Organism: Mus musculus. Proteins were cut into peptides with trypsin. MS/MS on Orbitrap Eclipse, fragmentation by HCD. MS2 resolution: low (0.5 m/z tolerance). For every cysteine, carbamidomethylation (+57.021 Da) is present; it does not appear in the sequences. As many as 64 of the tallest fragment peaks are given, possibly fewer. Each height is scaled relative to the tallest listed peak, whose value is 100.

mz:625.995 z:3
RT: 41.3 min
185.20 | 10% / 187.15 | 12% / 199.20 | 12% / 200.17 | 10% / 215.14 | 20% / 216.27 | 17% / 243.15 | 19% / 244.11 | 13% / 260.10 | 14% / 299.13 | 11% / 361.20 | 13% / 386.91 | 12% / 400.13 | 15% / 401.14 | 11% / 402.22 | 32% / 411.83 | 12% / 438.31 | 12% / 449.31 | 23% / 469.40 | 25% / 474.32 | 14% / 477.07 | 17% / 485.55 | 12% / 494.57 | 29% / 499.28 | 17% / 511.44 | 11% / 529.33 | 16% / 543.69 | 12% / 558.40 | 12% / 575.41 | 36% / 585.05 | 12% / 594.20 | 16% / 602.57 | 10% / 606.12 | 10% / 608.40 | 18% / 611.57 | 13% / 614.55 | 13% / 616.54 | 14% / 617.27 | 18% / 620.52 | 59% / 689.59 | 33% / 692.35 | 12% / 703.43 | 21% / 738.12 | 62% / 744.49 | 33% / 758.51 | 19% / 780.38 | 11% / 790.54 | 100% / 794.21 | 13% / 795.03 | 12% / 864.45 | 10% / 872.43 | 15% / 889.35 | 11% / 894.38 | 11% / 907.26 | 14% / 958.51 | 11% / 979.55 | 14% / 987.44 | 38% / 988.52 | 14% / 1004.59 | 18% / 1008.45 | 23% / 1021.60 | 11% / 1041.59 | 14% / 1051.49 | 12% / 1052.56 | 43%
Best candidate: RSQLCDGGLKTWLWR, probability 0.95
Molecular formula: C83H130N26O22S
Calculated mass: 1874.9574 Da
Cleavages seen: 6 of 14
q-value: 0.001
Protein match: Rho GTPase-activating protein 40 (Arhgap40, E9Q6X9)
Location: 539-553
Taxon: Mus musculus
Precursor neutral mass: 1874.963 Da
Marked peaks: 361.20 (y2), 474.32 (y3), 889.35 (y6), 616.54 (y10++), 243.15 (b4++), 987.44 (b9), 494.57 (b9++), 558.40 (b10++), 758.51 (b13++), 988.52 (b9 iso1)